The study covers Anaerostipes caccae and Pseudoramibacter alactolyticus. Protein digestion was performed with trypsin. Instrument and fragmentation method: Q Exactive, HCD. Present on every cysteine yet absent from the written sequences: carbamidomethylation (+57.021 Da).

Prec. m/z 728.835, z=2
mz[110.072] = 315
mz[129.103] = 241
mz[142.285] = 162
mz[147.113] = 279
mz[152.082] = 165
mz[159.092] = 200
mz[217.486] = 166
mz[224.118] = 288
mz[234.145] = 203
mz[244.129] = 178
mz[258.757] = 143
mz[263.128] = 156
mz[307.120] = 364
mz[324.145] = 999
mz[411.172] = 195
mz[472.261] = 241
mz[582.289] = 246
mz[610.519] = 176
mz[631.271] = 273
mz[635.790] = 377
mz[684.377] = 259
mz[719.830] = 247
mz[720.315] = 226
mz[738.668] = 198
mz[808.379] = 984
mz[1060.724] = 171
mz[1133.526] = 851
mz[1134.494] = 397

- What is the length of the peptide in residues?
  It contains 12 residues.

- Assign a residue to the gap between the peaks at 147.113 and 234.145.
  gap=87.032; residue=serine (S); residue mass=87.032

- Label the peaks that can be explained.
  y1 +K 147.113
y2 +S 234.145
y5 +GYQ 582.289
y7 +PE 808.379
y10 +STH 1133.526
y11(2+) +H 635.790
b2 +WH 324.145
b3 +S 411.172
y1-H2O 129.103
b5-H2O 631.271
p-H2O(2+) 719.830
p-NH3(2+) 720.315
Imm-H 110.072
Imm-W 159.092

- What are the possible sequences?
  WHSTHPEGYQSK [almost certain, 99%]

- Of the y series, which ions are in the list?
  y1, y2, y5, y7, y10 and y11.

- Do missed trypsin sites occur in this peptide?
  None were missed.